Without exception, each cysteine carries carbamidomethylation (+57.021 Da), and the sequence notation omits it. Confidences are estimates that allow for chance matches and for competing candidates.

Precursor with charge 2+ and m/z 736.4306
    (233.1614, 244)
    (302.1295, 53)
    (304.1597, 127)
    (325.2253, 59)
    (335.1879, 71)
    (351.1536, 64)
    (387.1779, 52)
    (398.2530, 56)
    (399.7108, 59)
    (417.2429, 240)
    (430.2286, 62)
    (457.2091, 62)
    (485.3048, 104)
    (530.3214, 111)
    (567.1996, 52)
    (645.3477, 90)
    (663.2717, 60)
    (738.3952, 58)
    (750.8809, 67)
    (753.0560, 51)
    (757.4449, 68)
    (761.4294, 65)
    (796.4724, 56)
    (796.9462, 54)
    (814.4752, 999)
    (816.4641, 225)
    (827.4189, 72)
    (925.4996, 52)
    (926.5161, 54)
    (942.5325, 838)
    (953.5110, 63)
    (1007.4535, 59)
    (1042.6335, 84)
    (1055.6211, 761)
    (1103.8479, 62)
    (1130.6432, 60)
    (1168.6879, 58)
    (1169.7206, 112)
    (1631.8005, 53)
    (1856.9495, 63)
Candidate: GVFIIQGNLLEIR
Reliability: 0.99
Competing matches: none in contention
Modified residues: none
Monoisotopic mass: 1470.8558 Da
Share of listed intensity explained: 58%
Backbone bonds with an ion: 6 of 12
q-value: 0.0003
Source protein: Izumo sperm-egg fusion protein 3 (Izumo3, A6PWV3)
Neutral mass: 1470.847 Da
Order not shown by the fragments: G1-F3, I5-Q6, N8-L9, E11-R13
Fragment assignments:
    (233.1614, 244) [n/a]
    (302.1295, 53) [n/a]
    (304.1597, 127) [b3]
    (325.2253, 59) [n/a]
    (335.1879, 71) [n/a]
    (351.1536, 64) [n/a]
    (387.1779, 52) [n/a]
    (398.2530, 56) [n/a]
    (399.7108, 59) [n/a]
    (417.2429, 240) [b4]
    (430.2286, 62) [n/a]
    (457.2091, 62) [n/a]
    (485.3048, 104) [n/a]
    (530.3214, 111) [y4]
    (567.1996, 52) [n/a]
    (645.3477, 90) [n/a]
    (663.2717, 60) [n/a]
    (738.3952, 58) [n/a]
    (750.8809, 67) [n/a]
    (753.0560, 51) [n/a]
    (757.4449, 68) [y6]
    (761.4294, 65) [n/a]
    (796.4724, 56) [n/a]
    (796.9462, 54) [n/a]
    (814.4752, 999) [y7]
    (816.4641, 225) [n/a]
    (827.4189, 72) [n/a]
    (925.4996, 52) [b9-NH3]
    (926.5161, 54) [n/a]
    (942.5325, 838) [b9]
    (953.5110, 63) [n/a]
    (1007.4535, 59) [n/a]
    (1042.6335, 84) [n/a]
    (1055.6211, 761) [b10]
    (1103.8479, 62) [n/a]
    (1130.6432, 60) [n/a]
    (1168.6879, 58) [y10]
    (1169.7206, 112) [n/a]
    (1631.8005, 53) [n/a]
    (1856.9495, 63) [n/a]

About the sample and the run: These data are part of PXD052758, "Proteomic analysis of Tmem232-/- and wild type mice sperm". The specimen is from Mus musculus. Experimental condition: material: sperm from caudal epididymis; time: 8 weeks old; multiplexed genotypes: Tmem232 knockout and wild type. Peptides were generated by digestion with trypsin. Run on timsTOF Pro. Peaks come from MaxQuant's processed lists, in which most multiply charged fragments are given as 1+.